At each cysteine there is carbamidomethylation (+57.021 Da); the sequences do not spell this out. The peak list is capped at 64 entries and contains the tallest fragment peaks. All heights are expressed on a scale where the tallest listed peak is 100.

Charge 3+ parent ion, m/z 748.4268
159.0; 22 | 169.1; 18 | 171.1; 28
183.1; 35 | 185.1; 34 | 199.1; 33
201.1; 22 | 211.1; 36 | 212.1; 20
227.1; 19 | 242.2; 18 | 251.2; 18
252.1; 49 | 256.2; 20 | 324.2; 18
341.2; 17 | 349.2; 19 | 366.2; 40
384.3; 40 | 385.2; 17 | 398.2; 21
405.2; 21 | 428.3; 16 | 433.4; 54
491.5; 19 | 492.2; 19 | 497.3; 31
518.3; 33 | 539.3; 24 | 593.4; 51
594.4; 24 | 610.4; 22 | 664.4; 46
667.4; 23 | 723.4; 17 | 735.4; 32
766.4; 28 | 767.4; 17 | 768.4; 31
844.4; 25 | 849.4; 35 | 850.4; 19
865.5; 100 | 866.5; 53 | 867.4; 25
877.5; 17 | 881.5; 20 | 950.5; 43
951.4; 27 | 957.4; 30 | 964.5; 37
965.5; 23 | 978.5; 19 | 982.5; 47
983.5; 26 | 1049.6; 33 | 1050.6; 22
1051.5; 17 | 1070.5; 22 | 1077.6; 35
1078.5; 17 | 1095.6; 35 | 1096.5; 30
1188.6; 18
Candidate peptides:
- VFHLLGVDTLVVTNAAGGLNPK[+8.0142] (very strong, 99%)
PTMs: a heavy SILAC label on K22; Precursor error: +0.9 ppm; Backbone bonds with an ion: 15 of 21; Protein match: Purine nucleoside phosphorylase (PNP, P00491); Protein's organism: Homo sapiens; Residues the ladder does not order: V1-L4, G17-L19, P21-K22
Marked peaks:
- y2+, 252.1
- y3-NH3+, 349.2
- y3+, 366.2
- b9++, 492.2
- b4+, 497.3
- y5-H2O+, 518.3
- y6+, 593.4
- y6+ isotope, 594.4
- b5+, 610.4
- y7+, 664.4
- b6+, 667.4
- y8+, 735.4
- b7+, 766.4
- b7+ isotope, 767.4
- y9+, 849.4
- y9+ isotope, 850.4
- b8+, 881.5
- y10+, 950.5
- y10+ isotope, 951.4
- b9-H2O+, 964.5
- b9-H2O+ isotope, 965.5
- b9+, 982.5
- b9+ isotope, 983.5
- y11+, 1049.6
- y11+ isotope, 1050.6
- b10-H2O+, 1077.6
- b10-H2O+ isotope, 1078.5
- b10+, 1095.6
- b10+ isotope, 1096.5

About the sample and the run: Sample: Homo sapiens. These spectra were measured on Orbitrap Fusion. Fragment masses are of low resolution, good to about 0.5 m/z.